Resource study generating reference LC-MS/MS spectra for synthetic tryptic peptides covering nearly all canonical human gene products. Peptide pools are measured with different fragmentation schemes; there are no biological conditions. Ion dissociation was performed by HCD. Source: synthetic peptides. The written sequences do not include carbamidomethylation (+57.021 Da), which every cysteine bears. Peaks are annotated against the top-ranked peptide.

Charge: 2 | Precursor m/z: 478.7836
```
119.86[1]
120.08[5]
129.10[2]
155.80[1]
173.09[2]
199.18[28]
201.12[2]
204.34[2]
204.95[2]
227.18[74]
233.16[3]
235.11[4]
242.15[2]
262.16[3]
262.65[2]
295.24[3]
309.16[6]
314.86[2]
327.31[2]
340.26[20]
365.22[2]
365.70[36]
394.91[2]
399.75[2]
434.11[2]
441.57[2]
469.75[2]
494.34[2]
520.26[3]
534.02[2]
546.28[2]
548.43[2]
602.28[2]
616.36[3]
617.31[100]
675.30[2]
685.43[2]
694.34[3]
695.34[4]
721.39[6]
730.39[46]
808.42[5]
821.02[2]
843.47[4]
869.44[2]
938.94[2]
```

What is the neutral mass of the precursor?
With 1.00728 as the proton mass, (m/z − 1.00728) × 2 = 955.553 Da.

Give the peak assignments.
y5 = 520.26; y6 = 617.31; y6^2 = 309.16; y7 = 730.39; y7^2 = 365.70; y8 = 843.47; b2 = 227.18; b3 = 340.26; y1-H2O = 129.10; a2 = 199.18

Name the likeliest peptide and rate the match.
1. LLLPGQMGK, 99%